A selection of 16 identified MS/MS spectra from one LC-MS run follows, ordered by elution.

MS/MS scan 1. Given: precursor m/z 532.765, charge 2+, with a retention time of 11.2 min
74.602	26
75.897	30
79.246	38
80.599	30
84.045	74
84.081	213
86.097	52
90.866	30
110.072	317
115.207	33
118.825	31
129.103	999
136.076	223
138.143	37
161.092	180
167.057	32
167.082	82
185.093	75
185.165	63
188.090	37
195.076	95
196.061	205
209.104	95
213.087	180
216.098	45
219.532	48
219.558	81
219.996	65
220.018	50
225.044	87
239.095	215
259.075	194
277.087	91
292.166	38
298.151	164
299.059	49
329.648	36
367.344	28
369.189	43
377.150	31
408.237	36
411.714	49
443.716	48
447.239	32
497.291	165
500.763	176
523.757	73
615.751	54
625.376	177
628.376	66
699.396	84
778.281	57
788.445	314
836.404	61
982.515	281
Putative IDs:
1. EM(+15.99)YKKAHAA | 99%
Modified residues: oxidation on M2
Monoisotopic mass: 1063.5121 Da
Share of listed intensity explained: 44%
Backbone bonds with an ion: 6 of 8
From protein: Large ribosomal subunit protein uL18 (RPL5, P46777)
Taxon: Homo sapiens
Explained peaks: immonium H = 110.07, y(7) = 788.45, immonium Y = 136.08, immonium K-NH3 = 84.08, b(2)-H2O = 259.08, y(2) = 161.09, b(2)-CH4SO = 213.09, y(6) = 625.38, precursor-CH4SO^2 = 500.76, y(5) = 497.29, y(3) = 298.15, b(2) = 277.09, immonium E-H2O = 84.05, precursor-H2O^2 = 523.76, b(7)-H2O^2 = 443.72, y(4) = 369.19, internal-KAHA = 408.24

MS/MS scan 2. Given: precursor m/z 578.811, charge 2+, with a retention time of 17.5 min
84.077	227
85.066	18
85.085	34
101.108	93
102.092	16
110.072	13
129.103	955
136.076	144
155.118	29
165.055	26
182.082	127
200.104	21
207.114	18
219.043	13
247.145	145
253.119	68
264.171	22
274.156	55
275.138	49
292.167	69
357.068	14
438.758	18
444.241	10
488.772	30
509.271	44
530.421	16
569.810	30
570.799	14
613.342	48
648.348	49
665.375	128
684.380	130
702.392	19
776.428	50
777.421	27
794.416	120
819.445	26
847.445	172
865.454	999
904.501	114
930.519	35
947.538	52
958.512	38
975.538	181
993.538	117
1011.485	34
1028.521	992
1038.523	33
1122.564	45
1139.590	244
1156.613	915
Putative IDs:
1. KYAERKGAAY | 99%
Modified residues: none
Monoisotopic mass: 1155.6037 Da
Share of listed intensity explained: 66%
Backbone bonds with an ion: 7 of 9
From protein: Stalled ribosome sensor GCN1 (GCN1, Q92616)
Taxon: Homo sapiens
Explained peaks: y(8) = 865.45, y(9) = 1028.52, precursor = 1156.61, b(9) = 975.54, y(8)-H2O = 847.45, immonium Y = 136.08, y(6) = 665.38, y(1) = 182.08, y(7) = 794.42, b(8) = 904.50, a(1) = 101.11, b(2) = 292.17, y(2) = 253.12, b(2)-H2O = 274.16, a(9) = 947.54, b(2)-NH3 = 275.14, b(5) = 648.35, y(5) = 509.27, b(9)-NH3 = 958.51, y(9)-NH3 = 1011.49, precursor-H2O^2 = 569.81, a(2) = 264.17, internal-GAA = 200.10, b(8)-NH3^2 = 444.24

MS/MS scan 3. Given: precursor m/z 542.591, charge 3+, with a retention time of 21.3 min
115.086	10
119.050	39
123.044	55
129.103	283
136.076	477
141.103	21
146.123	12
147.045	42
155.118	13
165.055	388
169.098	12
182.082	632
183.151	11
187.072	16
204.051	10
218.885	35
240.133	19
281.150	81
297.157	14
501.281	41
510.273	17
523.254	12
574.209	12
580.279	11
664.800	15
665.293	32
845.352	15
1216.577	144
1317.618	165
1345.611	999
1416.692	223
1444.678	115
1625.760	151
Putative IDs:
1. KTRDRDSGENGEVY | 90%
Modified residues: none
Monoisotopic mass: 1624.7441 Da
Share of listed intensity explained: 75%
Backbone bonds with an ion: 6 of 13
From protein: Protocadherin gamma-B2 (PCDHGB2, Q9Y5G2)
Taxon: Homo sapiens
Explained peaks: b(12) = 1345.61, y(1) = 182.08, immonium Y = 136.08, a(13) = 1416.69, a(12) = 1317.62, precursor = 1625.76, b(11) = 1216.58, b(13) = 1444.68, y(2) = 281.15, b(4) = 501.28, internal-GE = 187.07, b(12)-NH3^2 = 664.80, b(9)^2 = 523.25, b(10)^2 = 580.28

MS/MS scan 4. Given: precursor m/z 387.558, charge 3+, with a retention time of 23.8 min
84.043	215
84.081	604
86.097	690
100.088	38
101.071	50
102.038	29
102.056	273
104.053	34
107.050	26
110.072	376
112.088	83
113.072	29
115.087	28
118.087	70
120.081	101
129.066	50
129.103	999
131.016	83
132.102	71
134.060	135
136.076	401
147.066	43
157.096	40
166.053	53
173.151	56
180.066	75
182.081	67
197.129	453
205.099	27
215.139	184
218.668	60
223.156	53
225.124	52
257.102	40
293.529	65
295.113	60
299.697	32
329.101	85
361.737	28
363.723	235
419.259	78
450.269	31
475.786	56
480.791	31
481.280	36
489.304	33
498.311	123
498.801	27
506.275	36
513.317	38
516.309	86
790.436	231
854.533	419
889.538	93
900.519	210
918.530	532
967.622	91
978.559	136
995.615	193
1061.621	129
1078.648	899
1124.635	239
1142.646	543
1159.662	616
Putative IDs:
1. ELKQRLRAM(+15.99) | 99%
Modified residues: oxidation on M9
Monoisotopic mass: 1159.6496 Da
Share of listed intensity explained: 35%
Backbone bonds with an ion: 5 of 8
From protein: 5-formyltetrahydrofolate cyclo-ligase (MTHFS, P49914)
Taxon: Homo sapiens
Explained peaks: immonium L/I = 86.10, immonium K-NH3 = 84.08, y(7) = 918.53, y(7)-CH4SO = 854.53, a(1) = 102.06, y(6) = 790.44, b(8) = 995.62, a(2) = 215.14, b(8)^2 = 498.31, a(8) = 967.62, y(8)^2 = 516.31, immonium R-NH3 = 112.09, y(1) = 166.05, b(2)-H2O = 225.12, immonium Q = 101.07, y(4) = 506.28, b(4)-H2O = 481.28, immonium M = 104.05, b(8)-H2O^2 = 489.30

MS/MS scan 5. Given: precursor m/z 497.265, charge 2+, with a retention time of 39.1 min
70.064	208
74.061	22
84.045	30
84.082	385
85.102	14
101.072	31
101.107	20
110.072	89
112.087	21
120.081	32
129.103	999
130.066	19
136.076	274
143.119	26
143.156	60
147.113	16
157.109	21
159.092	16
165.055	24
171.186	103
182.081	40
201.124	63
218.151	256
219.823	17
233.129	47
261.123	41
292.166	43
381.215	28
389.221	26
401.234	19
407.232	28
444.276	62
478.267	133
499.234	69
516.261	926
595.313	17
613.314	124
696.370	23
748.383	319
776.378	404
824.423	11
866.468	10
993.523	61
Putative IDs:
1. RIMDPYKA | 99%
Modified residues: none
Monoisotopic mass: 992.5113 Da
Share of listed intensity explained: 67%
Backbone bonds with an ion: 4 of 7
From protein: Stomatin-like protein 2, mitochondrial (STOML2, Q9UJZ1)
Taxon: Homo sapiens
Explained peaks: b(4) = 516.26, b(6) = 776.38, immonium K-NH3 = 84.08, a(6) = 748.38, immonium Y = 136.08, y(2) = 218.15, immonium P = 70.06, y(4) = 478.27, b(5) = 613.31, b(4)-NH3 = 499.23, y(2)-NH3 = 201.12, precursor = 993.52, internal-PY-CO = 233.13, internal-YK = 292.17, internal-PY = 261.12, y(3) = 381.22, internal-PYK = 389.22, immonium R-NH3 = 112.09, immonium K = 101.11, b(3) = 401.23

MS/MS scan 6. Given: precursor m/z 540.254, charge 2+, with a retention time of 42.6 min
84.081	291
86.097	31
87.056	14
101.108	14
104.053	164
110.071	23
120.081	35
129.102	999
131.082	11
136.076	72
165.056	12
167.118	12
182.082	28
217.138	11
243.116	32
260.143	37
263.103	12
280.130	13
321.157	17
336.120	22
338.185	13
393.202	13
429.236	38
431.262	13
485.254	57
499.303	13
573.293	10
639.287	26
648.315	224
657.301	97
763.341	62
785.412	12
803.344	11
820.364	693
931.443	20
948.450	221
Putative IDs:
1. MKGDYFRY | 99%
Modified residues: none
Monoisotopic mass: 1078.4906 Da
Share of listed intensity explained: 60%
Backbone bonds with an ion: 7 of 7
Explained peaks: y(6) = 820.36, immonium K-NH3 = 84.08, y(4) = 648.32, y(7) = 948.45, immonium M = 104.05, immonium Y = 136.08, y(5) = 763.34, y(3) = 485.25, b(2) = 260.14, immonium F = 120.08, b(2)-NH3 = 243.12, y(1) = 182.08, internal-GDY = 336.12, y(7)-NH3 = 931.44, y(2)-NH3 = 321.16, immonium K = 101.11, y(2) = 338.19, y(6)-NH3 = 803.34

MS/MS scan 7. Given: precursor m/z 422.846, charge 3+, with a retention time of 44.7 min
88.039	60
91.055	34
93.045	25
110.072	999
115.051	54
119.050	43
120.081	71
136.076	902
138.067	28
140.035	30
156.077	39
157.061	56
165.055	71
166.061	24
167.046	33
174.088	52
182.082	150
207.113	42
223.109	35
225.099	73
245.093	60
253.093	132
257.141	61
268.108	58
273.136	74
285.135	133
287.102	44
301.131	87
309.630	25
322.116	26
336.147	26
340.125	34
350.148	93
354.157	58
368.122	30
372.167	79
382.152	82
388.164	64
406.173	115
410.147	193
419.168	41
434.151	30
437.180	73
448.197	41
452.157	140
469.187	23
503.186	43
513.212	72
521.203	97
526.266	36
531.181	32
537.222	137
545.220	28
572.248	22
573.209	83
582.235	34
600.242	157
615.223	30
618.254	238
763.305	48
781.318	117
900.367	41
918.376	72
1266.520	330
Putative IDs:
1. NSFHYPDHSY | 99%
Modified residues: none
Monoisotopic mass: 1265.5102 Da
Share of listed intensity explained: 74%
Backbone bonds with an ion: 6 of 9
From protein: Pleckstrin homology-like domain family B member 2 (PHLDB2, Q86SQ0)
Taxon: Homo sapiens
Explained peaks: immonium H = 110.07, immonium Y = 136.08, precursor = 1266.52, y(5) = 618.25, y(5)-H2O = 600.24, y(1) = 182.08, internal-FH = 285.14, internal-DH = 253.09, y(6) = 781.32, y(3) = 406.17, y(4) = 521.20, internal-PDH = 350.15, internal-HY = 301.13, internal-SFH = 372.17, internal-HY-CO = 273.14, internal-PDHS = 437.18, internal-HS = 225.10, internal-HYPD = 513.21, y(7) = 918.38, immonium F = 120.08, y(3)-H2O = 388.16, internal-FH-CO = 257.14, immonium D = 88.04, internal-SFH-H2O = 354.16, a(2) = 174.09, y(6)-H2O = 763.31, y(4)-H2O = 503.19, internal-FHY = 448.20, y(7)-H2O = 900.37, internal-DHS = 340.13, internal-DHS-H2O = 322.12, y(5)^2 = 309.63, b(4)-NH3 = 469.19

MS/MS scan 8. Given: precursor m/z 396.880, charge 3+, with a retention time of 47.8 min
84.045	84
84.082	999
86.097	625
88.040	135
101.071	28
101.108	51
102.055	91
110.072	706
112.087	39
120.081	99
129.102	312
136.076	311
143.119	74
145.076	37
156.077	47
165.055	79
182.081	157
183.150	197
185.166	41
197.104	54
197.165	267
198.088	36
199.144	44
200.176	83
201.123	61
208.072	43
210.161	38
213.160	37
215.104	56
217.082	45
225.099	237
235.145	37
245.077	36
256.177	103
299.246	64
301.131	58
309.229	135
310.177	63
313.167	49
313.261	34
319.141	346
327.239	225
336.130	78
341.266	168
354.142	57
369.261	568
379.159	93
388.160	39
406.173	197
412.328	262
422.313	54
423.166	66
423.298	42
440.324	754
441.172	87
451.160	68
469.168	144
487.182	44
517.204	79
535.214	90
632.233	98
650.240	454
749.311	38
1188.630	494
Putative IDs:
1. KVVIVDESHY | 99%
Modified residues: none
Monoisotopic mass: 1187.6186 Da
Share of listed intensity explained: 74%
Backbone bonds with an ion: 7 of 9
From protein: DNA annealing helicase and endonuclease ZRANB3 (ZRANB3, Q5FWF4)
Taxon: Homo sapiens
Explained peaks: immonium K-NH3 = 84.08, b(4) = 440.32, immonium H = 110.07, immonium L/I = 86.10, precursor = 1188.63, y(5) = 650.24, y(2) = 319.14, immonium Y = 136.08, a(4) = 412.33, internal-SH = 225.10, b(3) = 327.24, y(3) = 406.17, y(1) = 182.08, internal-DESH = 469.17, immonium D = 88.04, b(3)-H2O = 309.23, y(5)-H2O = 632.23, immonium E = 102.06, y(4) = 535.21, immonium E-H2O = 84.05, a(2) = 200.18, y(4)-H2O = 517.20, internal-ESH-H2O = 336.13, a(3) = 299.25, y(2)-H2O = 301.13, internal-ESH = 354.14, internal-VD = 215.10, b(4)-H2O = 422.31, internal-SH-CO = 197.10, a(1) = 101.11, internal-ES = 217.08, internal-VV = 199.14, b(4)-NH3 = 423.30, internal-VI-CO = 185.17, y(3)-H2O = 388.16, y(6) = 749.31, b(2)-H2O = 210.16, internal-VI = 213.16, internal-DE = 245.08

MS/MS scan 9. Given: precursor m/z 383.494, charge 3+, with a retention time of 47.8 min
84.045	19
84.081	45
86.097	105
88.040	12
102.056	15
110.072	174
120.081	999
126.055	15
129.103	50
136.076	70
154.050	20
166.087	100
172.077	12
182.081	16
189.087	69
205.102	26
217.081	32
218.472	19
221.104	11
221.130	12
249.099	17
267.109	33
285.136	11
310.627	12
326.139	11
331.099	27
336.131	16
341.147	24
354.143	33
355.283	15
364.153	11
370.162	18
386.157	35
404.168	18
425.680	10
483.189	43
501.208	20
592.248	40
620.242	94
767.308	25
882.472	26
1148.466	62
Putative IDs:
1. SEHEHFTDF | 99%
Modified residues: none
Monoisotopic mass: 1147.4571 Da
Share of listed intensity explained: 79%
Backbone bonds with an ion: 6 of 8
From protein: Putative lipid scramblase CLPTM1 (CLPTM1, O96005)
Taxon: Homo sapiens
Explained peaks: immonium F = 120.08, immonium H = 110.07, y(1) = 166.09, b(5) = 620.24, a(2) = 189.09, precursor = 1148.47, b(4) = 483.19, a(5) = 592.25, internal-HEH-H2O = 386.16, b(3) = 354.14, internal-EH = 267.11, b(2) = 217.08, b(6) = 767.31, internal-HFTD = 501.21, immonium E-H2O = 84.05, internal-HEH = 404.17, internal-EH-H2O = 249.10, b(3)-H2O = 336.13, immonium E = 102.06, immonium D = 88.04, b(5)^2 = 310.63, y(3)-H2O = 364.15, internal-HF = 285.14, b(7)-H2O^2 = 425.68

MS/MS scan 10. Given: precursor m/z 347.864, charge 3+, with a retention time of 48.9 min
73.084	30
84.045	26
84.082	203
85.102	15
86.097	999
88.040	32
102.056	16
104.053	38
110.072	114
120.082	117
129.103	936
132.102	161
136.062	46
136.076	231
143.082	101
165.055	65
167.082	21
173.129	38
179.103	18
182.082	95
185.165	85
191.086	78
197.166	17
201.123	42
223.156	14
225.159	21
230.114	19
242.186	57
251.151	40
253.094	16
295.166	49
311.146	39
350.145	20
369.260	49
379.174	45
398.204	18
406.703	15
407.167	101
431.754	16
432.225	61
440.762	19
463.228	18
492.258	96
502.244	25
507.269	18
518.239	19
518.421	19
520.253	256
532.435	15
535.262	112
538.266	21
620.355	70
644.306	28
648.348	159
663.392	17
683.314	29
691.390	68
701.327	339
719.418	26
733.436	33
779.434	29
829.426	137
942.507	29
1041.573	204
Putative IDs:
1. VLKGPDHLY | 99%
Modified residues: none
Monoisotopic mass: 1040.5655 Da
Share of listed intensity explained: 48%
Backbone bonds with an ion: 7 of 8
From protein: ADAMTS-like protein 1 (ADAMTSL1, Q8N6G6)
Taxon: Homo sapiens
Explained peaks: immonium L/I = 86.10, y(6) = 701.33, immonium Y = 136.08, precursor = 1041.57, immonium K-NH3 = 84.08, y(7) = 829.43, immonium H = 110.07, internal-GPDH = 407.17, y(1) = 182.08, a(2) = 185.17, y(3) = 432.23, y(2) = 295.17, immonium D = 88.04, y(6)-H2O = 683.31, y(8) = 942.51, y(5) = 644.31, internal-PDH = 350.15, internal-PDHL = 463.23, internal-KGPD = 398.20, y(7)-NH3^2 = 406.70

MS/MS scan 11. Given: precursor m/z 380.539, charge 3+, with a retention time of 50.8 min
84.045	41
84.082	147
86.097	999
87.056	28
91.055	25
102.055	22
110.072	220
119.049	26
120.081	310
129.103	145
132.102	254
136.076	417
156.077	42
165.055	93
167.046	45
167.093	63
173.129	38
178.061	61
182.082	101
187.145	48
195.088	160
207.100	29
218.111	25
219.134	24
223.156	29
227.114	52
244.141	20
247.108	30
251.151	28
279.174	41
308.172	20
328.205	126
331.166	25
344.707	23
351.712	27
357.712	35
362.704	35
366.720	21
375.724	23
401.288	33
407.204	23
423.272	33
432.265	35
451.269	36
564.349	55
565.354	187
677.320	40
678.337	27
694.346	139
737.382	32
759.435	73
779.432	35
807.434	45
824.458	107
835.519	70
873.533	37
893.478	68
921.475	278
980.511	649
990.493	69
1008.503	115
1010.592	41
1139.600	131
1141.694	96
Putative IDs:
1. SRYMRINSL | 99%
Modified residues: none
Monoisotopic mass: 1138.5917 Da
Share of listed intensity explained: 53%
Backbone bonds with an ion: 6 of 8
From protein: N-acetylglucosaminyl-phosphatidylinositol de-N-acetylase (PIGL, Q9Y2B2)
Taxon: Homo sapiens
Explained peaks: immonium L/I = 86.10, a(8) = 980.51, immonium Y = 136.08, b(7) = 921.48, y(1) = 132.10, b(5) = 694.35, precursor = 1139.60, b(8) = 1008.50, b(8)-H2O = 990.49, a(7) = 893.48, b(2)-NH3 = 227.11, b(6) = 807.43, b(5)-NH3 = 677.32, a(6) = 779.43, immonium N = 87.06, y(2) = 219.13, b(3) = 407.20, b(2) = 244.14

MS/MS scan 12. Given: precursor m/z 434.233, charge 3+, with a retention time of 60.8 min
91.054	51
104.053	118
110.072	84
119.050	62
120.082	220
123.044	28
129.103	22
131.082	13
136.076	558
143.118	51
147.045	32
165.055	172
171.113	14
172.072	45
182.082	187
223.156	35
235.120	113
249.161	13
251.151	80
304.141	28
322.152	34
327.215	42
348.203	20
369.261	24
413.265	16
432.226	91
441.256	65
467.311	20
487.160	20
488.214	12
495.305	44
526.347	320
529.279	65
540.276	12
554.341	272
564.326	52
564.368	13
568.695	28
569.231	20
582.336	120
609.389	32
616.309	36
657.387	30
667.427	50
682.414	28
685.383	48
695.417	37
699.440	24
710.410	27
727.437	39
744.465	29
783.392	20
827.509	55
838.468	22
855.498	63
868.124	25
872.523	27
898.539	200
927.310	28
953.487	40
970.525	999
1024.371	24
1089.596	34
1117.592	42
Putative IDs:
1. AVRGGLMSPHLY | 99%
Modified residues: none
Monoisotopic mass: 1299.6758 Da
Share of listed intensity explained: 40%
Backbone bonds with an ion: 8 of 11
From protein: Protocadherin gamma-C3 (PCDHGC3, Q9UN70)
Taxon: Homo sapiens
Explained peaks: immonium Y = 136.08, a(6) = 526.35, b(6) = 554.34, y(1) = 182.08, immonium M = 104.05, y(3) = 432.23, immonium H = 110.07, y(4) = 529.28, b(5) = 441.26, a(2) = 143.12, b(7) = 685.38, b(3) = 327.22, y(5) = 616.31, internal-SPH = 322.15, a(7) = 657.39, internal-SPH-H2O = 304.14, internal-PHL = 348.20, a(5) = 413.27, b(2) = 171.11

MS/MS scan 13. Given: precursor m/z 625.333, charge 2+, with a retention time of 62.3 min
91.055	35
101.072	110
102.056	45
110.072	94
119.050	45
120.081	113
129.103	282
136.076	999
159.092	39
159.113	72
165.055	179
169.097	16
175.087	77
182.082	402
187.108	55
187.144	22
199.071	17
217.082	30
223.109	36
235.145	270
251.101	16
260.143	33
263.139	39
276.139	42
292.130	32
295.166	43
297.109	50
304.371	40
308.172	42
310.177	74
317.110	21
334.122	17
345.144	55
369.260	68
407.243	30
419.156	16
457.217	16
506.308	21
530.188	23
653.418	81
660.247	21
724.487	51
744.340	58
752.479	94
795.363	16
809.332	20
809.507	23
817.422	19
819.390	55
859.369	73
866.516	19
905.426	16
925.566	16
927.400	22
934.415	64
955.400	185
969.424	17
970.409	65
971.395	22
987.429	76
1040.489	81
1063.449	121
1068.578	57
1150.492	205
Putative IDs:
1. RVQIGVVGGSDY | 98%
Modified residues: none
Monoisotopic mass: 1248.6463 Da
Share of listed intensity explained: 37%
Backbone bonds with an ion: 6 of 11
From protein: Phosphomannomutase 1 (PMM1, Q92871)
Taxon: Homo sapiens
Explained peaks: immonium Y = 136.08, y(1) = 182.08, immonium Q = 101.07, b(7) = 752.48, b(6) = 653.42, b(11) = 1068.58, a(7) = 724.49, y(2) = 297.11, b(8) = 809.51, internal-GGSD = 317.11, b(9) = 866.52
Looks chimeric with: VYQDTWM(+15.99)KY/2 at m/z 625.28, with b(2) = 263.14, y(2) = 310.18, y(5) = 744.34, y(6) = 859.37, y(7) = 987.43, y(8) = 1150.49

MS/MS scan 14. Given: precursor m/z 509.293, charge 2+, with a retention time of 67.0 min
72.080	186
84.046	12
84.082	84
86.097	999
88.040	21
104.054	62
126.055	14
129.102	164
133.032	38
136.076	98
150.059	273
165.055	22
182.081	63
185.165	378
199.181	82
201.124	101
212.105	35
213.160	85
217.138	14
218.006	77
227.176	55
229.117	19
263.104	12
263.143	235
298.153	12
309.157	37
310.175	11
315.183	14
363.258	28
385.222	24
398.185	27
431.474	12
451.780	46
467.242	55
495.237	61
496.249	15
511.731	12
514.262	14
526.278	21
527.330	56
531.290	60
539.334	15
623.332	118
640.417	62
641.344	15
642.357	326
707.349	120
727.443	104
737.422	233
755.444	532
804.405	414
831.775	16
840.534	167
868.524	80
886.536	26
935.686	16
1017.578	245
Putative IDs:
1. DLREKLLM | 99%
Modified residues: none
Monoisotopic mass: 1016.5689 Da
Share of listed intensity explained: 62%
Backbone bonds with an ion: 7 of 7
From protein: E3 ubiquitin-protein ligase NEDD4-like (NEDD4L, Q96PU5)
Taxon: Homo sapiens
Explained peaks: immonium L/I = 86.10, b(6) = 755.44, b(5) = 642.36, y(1) = 150.06, precursor = 1017.58, y(2) = 263.14, b(6)-H2O = 737.42, a(7) = 840.53, a(6) = 727.44, a(2) = 201.12, immonium K-NH3 = 84.08, internal-LL-CO = 199.18, b(7) = 868.52, immonium M = 104.05, internal-LREK = 527.33, internal-LL = 227.18, y(7)^2 = 451.78, b(3) = 385.22, a(1) = 88.04, b(2) = 229.12, b(4)-H2O = 496.25, b(4) = 514.26, immonium E-H2O = 84.05

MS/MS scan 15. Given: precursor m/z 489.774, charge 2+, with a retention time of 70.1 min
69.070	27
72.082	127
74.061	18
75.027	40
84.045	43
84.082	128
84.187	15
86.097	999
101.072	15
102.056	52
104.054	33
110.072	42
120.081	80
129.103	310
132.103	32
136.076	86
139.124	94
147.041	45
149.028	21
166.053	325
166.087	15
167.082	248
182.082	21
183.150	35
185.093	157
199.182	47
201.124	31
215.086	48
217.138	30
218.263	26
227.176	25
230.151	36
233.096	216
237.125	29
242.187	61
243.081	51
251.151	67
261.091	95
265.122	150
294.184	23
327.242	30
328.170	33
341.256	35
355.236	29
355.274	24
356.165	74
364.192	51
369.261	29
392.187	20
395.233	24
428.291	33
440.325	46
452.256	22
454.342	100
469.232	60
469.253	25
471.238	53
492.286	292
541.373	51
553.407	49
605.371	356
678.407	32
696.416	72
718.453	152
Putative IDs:
1. EMILKVVM(+15.99) | 99%
Modified residues: oxidation on M8
Monoisotopic mass: 977.5290 Da
Share of listed intensity explained: 66%
Backbone bonds with an ion: 6 of 7
From protein: Vacuolar protein sorting-associated protein 53 homolog (VPS53, Q5VIR6)
Taxon: Homo sapiens
Explained peaks: immonium L/I = 86.10, y(5) = 605.37, y(1) = 166.05, y(4) = 492.29, a(2) = 233.10, y(6) = 718.45, y(2) = 265.12, immonium K-NH3 = 84.08, immonium V = 72.08, internal-ILKV = 454.34, b(2) = 261.09, b(3)-H2O = 356.17, b(6)-H2O = 696.42, internal-LK = 242.19, a(1) = 102.06, b(2)-H2O = 243.08, y(5)-CH4SO = 541.37, y(3) = 364.19, internal-IL-CO = 199.18, internal-LKVV = 440.33, immonium E-H2O = 84.05, internal-LKV = 341.26, immonium M = 104.05, y(4)-CH4SO = 428.29, y(2)-CH4SO = 201.12, internal-KVV = 327.24, internal-IL = 227.18, b(4)-H2O = 469.25, internal-ILK = 355.27

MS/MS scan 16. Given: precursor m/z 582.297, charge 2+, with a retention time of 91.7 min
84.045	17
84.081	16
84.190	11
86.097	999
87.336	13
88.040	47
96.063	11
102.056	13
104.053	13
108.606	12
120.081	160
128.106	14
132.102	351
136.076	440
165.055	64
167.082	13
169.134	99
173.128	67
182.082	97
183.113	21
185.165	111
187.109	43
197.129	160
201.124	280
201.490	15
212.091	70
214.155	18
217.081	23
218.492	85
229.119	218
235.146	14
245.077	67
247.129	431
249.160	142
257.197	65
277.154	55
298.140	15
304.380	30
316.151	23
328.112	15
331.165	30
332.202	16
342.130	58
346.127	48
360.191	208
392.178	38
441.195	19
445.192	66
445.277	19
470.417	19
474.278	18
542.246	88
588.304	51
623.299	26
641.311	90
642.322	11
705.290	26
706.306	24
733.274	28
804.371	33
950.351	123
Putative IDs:
1. VTDEPVYIDL | 99%
Modified residues: none
Monoisotopic mass: 1162.5758 Da
Share of listed intensity explained: 77%
Backbone bonds with an ion: 8 of 9
From protein: WD repeat-containing protein 43 (WDR43, Q15061)
Taxon: Homo sapiens
Explained peaks: immonium L/I = 86.10, immonium Y = 136.08, y(2) = 247.13, y(1) = 132.10, b(2) = 201.12, y(2)-H2O = 229.12, internal-PVY = 360.19, internal-PV = 197.13, internal-YI-CO = 249.16, internal-PV-CO = 169.13, b(6) = 641.31, b(5) = 542.25, internal-DE = 245.08, a(2) = 173.13, b(4) = 445.19, internal-DEP = 342.13, internal-YI = 277.15, internal-PVYID = 588.30, internal-TDE = 346.13, immonium D = 88.04, b(7) = 804.37, b(6)-H2O = 623.30, internal-TD = 217.08, b(3) = 316.15, b(2)-H2O = 183.11, internal-DEPV = 441.20, immonium E-H2O = 84.05, internal-TDE-H2O = 328.11, b(3)-H2O = 298.14, immonium E = 102.06

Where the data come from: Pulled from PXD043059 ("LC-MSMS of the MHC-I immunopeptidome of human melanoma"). Sample from Homo sapiens. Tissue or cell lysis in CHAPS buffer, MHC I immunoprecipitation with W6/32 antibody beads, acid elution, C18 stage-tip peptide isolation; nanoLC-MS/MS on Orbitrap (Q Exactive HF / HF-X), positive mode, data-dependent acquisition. Conditions of this sample: extract: MHC class I immunoprecipitated peptides. Measurement was carried out with no protease digestion.